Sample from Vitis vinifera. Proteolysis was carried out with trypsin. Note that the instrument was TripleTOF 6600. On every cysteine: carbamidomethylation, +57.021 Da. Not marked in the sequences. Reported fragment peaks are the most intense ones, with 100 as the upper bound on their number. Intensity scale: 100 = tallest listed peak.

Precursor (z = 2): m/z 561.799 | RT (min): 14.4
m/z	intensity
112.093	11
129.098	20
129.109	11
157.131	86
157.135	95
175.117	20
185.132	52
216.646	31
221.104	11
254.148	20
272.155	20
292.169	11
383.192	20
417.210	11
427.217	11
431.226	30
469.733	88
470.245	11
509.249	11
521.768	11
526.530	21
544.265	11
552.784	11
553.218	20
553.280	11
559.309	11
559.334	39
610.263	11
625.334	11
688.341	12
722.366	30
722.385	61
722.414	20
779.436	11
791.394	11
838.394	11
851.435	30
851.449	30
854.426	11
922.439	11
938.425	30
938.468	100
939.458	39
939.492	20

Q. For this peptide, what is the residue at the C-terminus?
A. R, that is, arginine.

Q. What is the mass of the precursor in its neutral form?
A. Taking the proton mass 1.00728 off the m/z and then multiplying by 2 gives 1121.583 Da.

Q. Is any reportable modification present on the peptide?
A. No, none.

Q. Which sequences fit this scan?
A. ALSEYKQQR 99%

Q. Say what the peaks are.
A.
175.117  y1
431.226  y3
559.334  y4
722.385  y5
851.435  y6
938.468  y7
469.733  y7++
185.132  b2
272.155  b3
417.210  y6-H2O++
254.148  b3-H2O
383.192  b4-H2O
157.135  a2
552.784  p-H2O++
553.280  p-NH3++
939.458  y7 13C

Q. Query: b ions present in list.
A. b2 and b3.

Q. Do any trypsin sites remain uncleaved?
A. 1 in total, after K6.

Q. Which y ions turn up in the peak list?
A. y1, y3, y4, y5, y6 and y7.

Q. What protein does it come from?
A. chitinase (VitviT2T_023814, A0ABY9DFV6), residues 162 to 170 (other genes whose proteins hold it: 1).